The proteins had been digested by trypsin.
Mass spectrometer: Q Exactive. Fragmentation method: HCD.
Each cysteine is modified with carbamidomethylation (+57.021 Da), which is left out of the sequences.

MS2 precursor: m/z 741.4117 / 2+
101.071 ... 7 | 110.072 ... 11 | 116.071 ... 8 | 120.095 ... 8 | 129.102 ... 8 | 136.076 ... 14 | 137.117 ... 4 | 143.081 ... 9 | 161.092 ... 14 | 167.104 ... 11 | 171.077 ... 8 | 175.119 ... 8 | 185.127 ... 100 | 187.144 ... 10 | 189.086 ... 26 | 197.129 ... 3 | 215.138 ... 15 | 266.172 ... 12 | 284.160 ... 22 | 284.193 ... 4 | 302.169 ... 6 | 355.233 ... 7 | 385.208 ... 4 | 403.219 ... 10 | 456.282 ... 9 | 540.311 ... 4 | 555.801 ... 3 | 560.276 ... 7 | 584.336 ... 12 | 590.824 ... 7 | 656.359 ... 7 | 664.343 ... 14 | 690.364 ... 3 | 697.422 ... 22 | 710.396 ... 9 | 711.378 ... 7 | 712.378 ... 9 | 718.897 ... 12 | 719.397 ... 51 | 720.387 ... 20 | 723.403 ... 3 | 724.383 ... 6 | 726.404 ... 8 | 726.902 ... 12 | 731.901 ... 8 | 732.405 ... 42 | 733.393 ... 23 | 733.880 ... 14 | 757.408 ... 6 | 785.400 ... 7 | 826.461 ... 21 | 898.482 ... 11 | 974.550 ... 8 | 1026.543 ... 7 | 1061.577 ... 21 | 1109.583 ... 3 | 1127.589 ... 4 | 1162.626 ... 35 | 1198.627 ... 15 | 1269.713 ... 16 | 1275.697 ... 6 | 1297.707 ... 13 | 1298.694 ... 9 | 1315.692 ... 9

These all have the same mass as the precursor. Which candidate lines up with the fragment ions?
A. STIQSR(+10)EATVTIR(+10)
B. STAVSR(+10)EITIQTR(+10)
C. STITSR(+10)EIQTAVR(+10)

Best fit: C
b and y ion matches: 5 for A, 3 for B and 19 for C.

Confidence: very strong, 99%
Identified fragments:
185.127	y1
284.193	y2
355.233	y3
456.282	y4
584.336	y5
697.422	y6
826.461	y7
540.311	y9^2+
590.824	y10^2+
189.086	b2
302.169	b3
403.219	b4
656.359	b6
785.400	b7
898.482	b8
1026.543	b9
1127.589	b10
1198.627	b11
1297.707	b12
974.550	y8-H2O
1061.577	y9-H2O
1162.626	y10-H2O
171.077	b2-H2O
284.160	b3-H2O
385.208	b4-H2O
1109.583	b10-H2O
161.092	a2
757.408	a7
732.405	prec-H2O^2+
187.144	int. TI-CO
197.129	int. TI-H2O
215.138	int. TI
101.071	Q immonium